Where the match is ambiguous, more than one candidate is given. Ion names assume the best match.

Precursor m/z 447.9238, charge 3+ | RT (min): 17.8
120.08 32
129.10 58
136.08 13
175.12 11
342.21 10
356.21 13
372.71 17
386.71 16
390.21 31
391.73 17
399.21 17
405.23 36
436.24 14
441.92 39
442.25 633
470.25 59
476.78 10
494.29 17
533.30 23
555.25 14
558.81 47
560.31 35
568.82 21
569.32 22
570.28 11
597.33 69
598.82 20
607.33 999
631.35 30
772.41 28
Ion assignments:
- y1, 175.12
- y3, 390.21
- y5, 560.31
- y6, 631.35
- y9++, 494.29
- y10++, 558.81
- y11++, 607.33
- y11+++, 405.23
- b6++, 356.21
- b7++, 391.73
- b9++, 476.78
- y11-NH3++, 598.82
- parent-H2O+++, 441.92
- parent-NH3+++, 442.25
Best hit: KPERSIAGLTNR - near certain, 99%
Formula: C56H100N20O18; Monoisotopic mass: 1340.7524 Da; Cleavages seen: 7 of 11; Neutral mass: 1340.750 Da; Residues whose order the peaks leave open: R4-I6, G8-L9, T10-N11

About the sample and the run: The sample: run type: standard. The spectra were recorded with HCD fragmentation. No biological sample was used; the peptides were synthesised.